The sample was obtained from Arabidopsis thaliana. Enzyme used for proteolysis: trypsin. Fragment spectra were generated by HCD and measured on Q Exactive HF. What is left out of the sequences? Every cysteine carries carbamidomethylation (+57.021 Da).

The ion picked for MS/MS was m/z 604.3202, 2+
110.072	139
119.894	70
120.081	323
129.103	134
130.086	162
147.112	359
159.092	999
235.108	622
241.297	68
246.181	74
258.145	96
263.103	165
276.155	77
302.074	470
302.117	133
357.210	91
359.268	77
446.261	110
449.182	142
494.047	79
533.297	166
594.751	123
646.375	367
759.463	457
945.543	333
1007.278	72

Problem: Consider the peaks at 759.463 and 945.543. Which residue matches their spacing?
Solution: That is a gap of 186.080, so it matches tryptophan (W) (residue mass 186.079).

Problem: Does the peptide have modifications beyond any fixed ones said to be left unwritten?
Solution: No reportable modification.

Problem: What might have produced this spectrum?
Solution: DFWLLSAVEK
Certainty: very high, 99%

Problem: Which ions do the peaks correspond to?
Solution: 120.08 -> Imm-F, 129.10 -> y1-H2O, 130.09 -> y1-NH3, 147.11 -> y1, 159.09 -> Imm-W, 235.11 -> a2, 258.15 -> y2-H2O, 263.10 -> b2, 276.16 -> y2, 357.21 -> y3-H2O, 446.26 -> y4, 449.18 -> b3, 533.30 -> y5, 646.38 -> y6, 759.46 -> y7, 945.54 -> y8

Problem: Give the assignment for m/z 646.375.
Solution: What appears at m/z 646.375 is y6, namely the last 6 residues (LSAVEK), charge 1+.